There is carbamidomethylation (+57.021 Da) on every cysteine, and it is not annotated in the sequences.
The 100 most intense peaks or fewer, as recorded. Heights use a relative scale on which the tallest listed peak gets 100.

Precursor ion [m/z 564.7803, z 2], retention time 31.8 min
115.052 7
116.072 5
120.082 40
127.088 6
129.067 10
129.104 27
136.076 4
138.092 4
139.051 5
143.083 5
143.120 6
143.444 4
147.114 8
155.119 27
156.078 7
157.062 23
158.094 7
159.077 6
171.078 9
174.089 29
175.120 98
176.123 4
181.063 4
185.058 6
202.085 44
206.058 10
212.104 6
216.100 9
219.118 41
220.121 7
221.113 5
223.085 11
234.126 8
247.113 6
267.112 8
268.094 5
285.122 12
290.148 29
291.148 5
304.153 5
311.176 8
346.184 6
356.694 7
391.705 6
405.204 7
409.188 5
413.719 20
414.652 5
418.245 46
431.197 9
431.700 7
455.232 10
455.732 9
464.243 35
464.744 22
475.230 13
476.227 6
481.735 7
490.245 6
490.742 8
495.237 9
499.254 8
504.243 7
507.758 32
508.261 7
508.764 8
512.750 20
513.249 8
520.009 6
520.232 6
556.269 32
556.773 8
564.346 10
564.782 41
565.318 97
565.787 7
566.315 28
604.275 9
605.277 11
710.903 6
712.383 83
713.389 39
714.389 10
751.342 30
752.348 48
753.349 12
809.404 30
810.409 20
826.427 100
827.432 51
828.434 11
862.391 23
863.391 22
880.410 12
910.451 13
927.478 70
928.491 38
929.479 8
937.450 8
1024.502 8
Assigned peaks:
175.120 → y1
290.148 → y2
418.245 → y3
712.383 → y5
356.694 → y5²⁺
826.427 → y6
413.719 → y6²⁺
927.478 → y7
464.243 → y7²⁺
507.758 → y8²⁺
202.085 → b2
158.094 → y1-NH3
809.404 → y6-NH3
405.204 → y6-NH3²⁺
910.451 → y7-NH3
455.232 → y7-H2O²⁺
185.058 → b2-NH3
285.122 → b3-H2O
174.089 → a2
556.269 → precursor-NH3²⁺
564.782 → precursor²⁺
216.100 → internal TN
409.188 → internal NFF
120.082 → imm F
176.123 → y1 isotope
291.148 → y2 isotope
455.732 → y7-H2O²⁺ isotope
464.744 → y7²⁺ isotope
508.261 → y8²⁺ isotope
508.764 → y8²⁺ 2nd isotope
556.773 → precursor-NH3²⁺ isotope
713.389 → y5 isotope
714.389 → y5 2nd isotope
810.409 → y6-NH3 isotope
827.432 → y6 isotope
828.434 → y6 2nd isotope
Ranking:
- NSTNFFKDR, very strong
PTMs: none
Molecular formula: C49H73N15O16
Calculated monoisotopic mass: 1127.5360 Da
Precursor mass error: +8.9 ppm
Taxon: Homo sapiens
Neutral mass: 1127.546 Da
Residues whose order the peaks leave open: none

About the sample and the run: Derived from Homo sapiens. The sample was digested using trypsin. How were the ions fragmented? By HCD.